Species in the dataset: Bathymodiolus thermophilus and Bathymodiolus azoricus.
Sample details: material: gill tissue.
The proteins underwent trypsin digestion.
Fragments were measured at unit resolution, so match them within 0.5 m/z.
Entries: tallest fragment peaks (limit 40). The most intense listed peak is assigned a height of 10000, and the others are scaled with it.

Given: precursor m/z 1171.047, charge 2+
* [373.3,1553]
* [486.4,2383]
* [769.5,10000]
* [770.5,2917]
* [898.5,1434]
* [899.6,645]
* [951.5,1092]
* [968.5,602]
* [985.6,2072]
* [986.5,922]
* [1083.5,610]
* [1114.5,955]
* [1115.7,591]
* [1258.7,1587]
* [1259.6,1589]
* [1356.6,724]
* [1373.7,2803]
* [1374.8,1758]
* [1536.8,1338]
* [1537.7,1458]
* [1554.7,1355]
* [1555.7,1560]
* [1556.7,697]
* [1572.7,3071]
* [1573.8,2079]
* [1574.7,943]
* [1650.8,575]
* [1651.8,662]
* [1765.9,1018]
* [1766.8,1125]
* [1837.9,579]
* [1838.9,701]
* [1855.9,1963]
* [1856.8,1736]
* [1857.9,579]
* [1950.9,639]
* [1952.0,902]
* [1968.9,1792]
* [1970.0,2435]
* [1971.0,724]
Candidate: TVDFIDNYDGSESEPSVLPTR, probability 99%
Modified residues: none | Matched intensity: 93% | Bonds covered: 11 of 20 | Precursor neutral mass: 2340.079 Da | Residues whose order the peaks leave open: T1-I5, G10-S11, P15-V17, P19-R21
Identified fragments: y7 769.5, b14 1572.7, y7 M+1 770.5, y13 1373.7, b18 M+1 1970.0, y4 486.4, b14 M+1 1573.8, y9 985.6, b17 1855.9, b18 1968.9, y13 M+1 1374.8, b17 M+1 1856.8, y12 1258.7, b14-NH3 1555.7, y3 373.3, y14 M+1 1537.7, y8 898.5, b14-H2O 1554.7, y14 1536.8, y16 M+1 1766.8, b8-NH3 951.5, y16 1765.9, y10 1114.5, y9 M+1 986.5, b18-NH3 1952.0, b12 1356.6, b14-NH3 M+1 1556.7, b15-H2O 1651.8, y8 M+1 899.6, b18-H2O 1950.9, b9 1083.5, b8 968.5, y10 M+1 1115.7, b17-H2O 1837.9, y15 1650.8